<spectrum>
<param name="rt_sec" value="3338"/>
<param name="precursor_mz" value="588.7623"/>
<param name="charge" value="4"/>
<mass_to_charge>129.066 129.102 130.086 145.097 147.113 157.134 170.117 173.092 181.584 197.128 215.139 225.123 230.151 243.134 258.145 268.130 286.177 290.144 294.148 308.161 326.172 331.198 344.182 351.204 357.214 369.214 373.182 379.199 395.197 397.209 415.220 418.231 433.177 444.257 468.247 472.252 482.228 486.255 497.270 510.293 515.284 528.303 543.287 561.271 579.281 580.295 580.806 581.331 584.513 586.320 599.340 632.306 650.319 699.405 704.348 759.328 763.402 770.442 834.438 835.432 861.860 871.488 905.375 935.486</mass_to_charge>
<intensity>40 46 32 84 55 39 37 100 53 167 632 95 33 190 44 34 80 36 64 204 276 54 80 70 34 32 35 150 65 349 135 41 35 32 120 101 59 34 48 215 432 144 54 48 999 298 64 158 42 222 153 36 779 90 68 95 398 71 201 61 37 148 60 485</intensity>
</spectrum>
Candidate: RESVASGDDRAEEDMDEAIEK
Estimated confidence: good, 90%
Mods: none; Elemental formula: C92H150N28O42S; Matched intensity: 7%; Backbone bonds with an ion: 7 of 20; Source protein: Microtubule-associated protein 1B (MAP1B, P46821); Residues: 990-1010; Taxon: Homo sapiens; Measured neutral mass: 2351.020 Da
Marked peaks: 472.25 b4 | 759.33 b14(2+) | 704.35 y6 | 905.38 y16(2+) | 147.11 y1 | 543.29 b5 | 129.10 y1-H2O | 258.15 y2-H2O | 861.86 y15(2+) | 373.18 b3 | 130.09 y1-NH3 | 444.26 a4
Looks chimeric with: EITALAPSTM[Oxidation]K/2 at m/z 589.31, with 243.13 b2 | 294.15 y2 | 344.18 b3 | 395.20 y3 | 415.22 b4 | 482.23 y4 | 528.30 b5 | 579.28 y5 | 599.34 b6 | 650.32 y6 | 763.40 y7 | 834.44 y8 | 935.49 y9

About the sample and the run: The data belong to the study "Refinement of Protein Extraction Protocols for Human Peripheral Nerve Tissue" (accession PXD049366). Species of origin: Homo sapiens. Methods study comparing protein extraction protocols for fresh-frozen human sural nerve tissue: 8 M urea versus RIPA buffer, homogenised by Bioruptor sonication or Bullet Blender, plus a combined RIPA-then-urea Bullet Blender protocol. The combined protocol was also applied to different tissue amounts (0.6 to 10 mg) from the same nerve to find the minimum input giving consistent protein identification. The sample: material: sural nerve tissue, fresh frozen; extract: RIPA buffer then 8 M urea, Bullet Blender; dose: 10000 µg tissue. The proteins underwent trypsin digestion. Acquisition details: instrument Orbitrap Eclipse, fragmentation HCD.